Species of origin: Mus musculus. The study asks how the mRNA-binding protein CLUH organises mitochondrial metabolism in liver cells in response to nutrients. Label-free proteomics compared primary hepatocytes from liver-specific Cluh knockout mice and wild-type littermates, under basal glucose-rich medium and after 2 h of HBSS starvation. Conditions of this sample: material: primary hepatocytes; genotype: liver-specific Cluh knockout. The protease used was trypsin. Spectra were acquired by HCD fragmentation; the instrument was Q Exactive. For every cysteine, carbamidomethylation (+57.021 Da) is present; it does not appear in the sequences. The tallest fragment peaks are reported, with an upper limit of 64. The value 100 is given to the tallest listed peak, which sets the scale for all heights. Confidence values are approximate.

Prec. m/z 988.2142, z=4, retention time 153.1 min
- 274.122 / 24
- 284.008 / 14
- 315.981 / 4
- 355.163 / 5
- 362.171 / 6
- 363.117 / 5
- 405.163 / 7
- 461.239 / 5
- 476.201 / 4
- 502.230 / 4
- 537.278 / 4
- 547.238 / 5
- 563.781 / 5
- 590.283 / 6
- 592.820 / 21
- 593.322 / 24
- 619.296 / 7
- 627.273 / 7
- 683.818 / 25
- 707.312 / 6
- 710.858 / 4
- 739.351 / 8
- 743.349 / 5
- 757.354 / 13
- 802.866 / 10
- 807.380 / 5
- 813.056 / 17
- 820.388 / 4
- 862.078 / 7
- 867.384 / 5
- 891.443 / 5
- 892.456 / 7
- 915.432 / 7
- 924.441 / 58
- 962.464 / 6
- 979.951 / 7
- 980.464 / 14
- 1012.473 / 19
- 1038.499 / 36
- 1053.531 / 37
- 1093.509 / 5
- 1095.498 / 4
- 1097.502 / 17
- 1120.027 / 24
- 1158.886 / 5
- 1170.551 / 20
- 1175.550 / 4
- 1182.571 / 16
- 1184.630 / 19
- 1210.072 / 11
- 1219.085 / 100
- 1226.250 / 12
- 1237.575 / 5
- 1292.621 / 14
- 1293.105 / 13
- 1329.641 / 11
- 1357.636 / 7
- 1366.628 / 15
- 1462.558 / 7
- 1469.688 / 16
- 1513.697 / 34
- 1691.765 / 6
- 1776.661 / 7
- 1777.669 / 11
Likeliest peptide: LCMAALSHQPQEFPTYVEPTNDEICEAFRRDPK
Confidence: high, 90%
Elemental formula: C171H261N47O55S3; Calculated monoisotopic mass: 3948.8233 Da; Explained intensity: 64%; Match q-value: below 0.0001; Protein match: Vitamin D-binding protein (Gc, P21614); Position in protein: 121-153; Order taken from the database: L1-C2, L6-Q9, P10-Q11, V17-E18, P19-D22, E23-K33
Annotation:
  274.122 b2
  355.163 int. PQE
  362.171 int. PTY
  363.117 int. CMA
  405.163 b3
  461.239 int. PTYV
  476.201 b4
  502.230 int. PQEF
  547.238 b5
  590.283 int. PTYVE
  619.296 b11 2+
  683.818 b12 2+
  710.858 y11 2+
  757.354 b13 2+
  813.056 y20 3+
  862.078 y21 3+
  915.432 y15-H2O 2+
  924.441 y15 2+
  979.951 y16-H2O 2+
  1012.473 b9
  1038.499 y17 2+
  1120.027 y18 2+
  1158.886 y29 3+
  1170.551 y19 2+
  1182.571 y30 3+
  1210.072 y20-H2O 2+
  1219.085 y20 2+
  1226.250 y31 3+
  1237.575 b11
  1292.621 y21 2+
  1366.628 b12
  1469.688 y24 2+
  1513.697 b13